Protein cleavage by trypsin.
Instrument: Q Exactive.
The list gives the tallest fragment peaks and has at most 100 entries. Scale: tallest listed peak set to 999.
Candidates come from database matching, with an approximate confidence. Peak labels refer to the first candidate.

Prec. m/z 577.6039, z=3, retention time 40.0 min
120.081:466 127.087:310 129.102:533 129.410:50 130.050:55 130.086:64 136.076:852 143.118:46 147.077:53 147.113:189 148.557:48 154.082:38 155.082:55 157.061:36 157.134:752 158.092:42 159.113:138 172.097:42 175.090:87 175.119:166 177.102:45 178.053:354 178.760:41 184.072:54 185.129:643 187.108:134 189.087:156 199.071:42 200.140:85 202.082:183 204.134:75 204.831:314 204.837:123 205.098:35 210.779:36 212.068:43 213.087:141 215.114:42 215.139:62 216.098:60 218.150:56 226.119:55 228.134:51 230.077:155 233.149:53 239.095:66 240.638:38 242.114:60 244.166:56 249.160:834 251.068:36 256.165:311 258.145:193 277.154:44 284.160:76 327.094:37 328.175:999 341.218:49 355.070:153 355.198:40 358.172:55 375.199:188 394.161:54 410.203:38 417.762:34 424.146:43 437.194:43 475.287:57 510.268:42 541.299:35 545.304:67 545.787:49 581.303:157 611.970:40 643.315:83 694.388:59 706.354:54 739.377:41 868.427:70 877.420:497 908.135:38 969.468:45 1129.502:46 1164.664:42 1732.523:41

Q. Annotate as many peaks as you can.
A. {"129.102": "y1-H2O", "130.086": "y1-NH3", "147.113": "y1", "157.134": "a2", "185.129": "b2", "187.108": "y2-NH3", "204.134": "y2", "216.098": "internal GGT", "228.134": "internal GIG", "256.165": "b3", "358.172": "y4-NH3", "375.199": "y4", "545.304": "y6", "868.427": "y9", "969.468": "y10", "1129.502": "y11"}

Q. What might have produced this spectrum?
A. ALAMGGTC[Carbamidomethyl]TGEHGIGNGK, probability 99%

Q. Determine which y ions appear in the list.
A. y1, y2, y4, y6, y9, y10 and y11.

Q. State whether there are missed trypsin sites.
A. No missed sites.

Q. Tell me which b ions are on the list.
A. b2 and b3.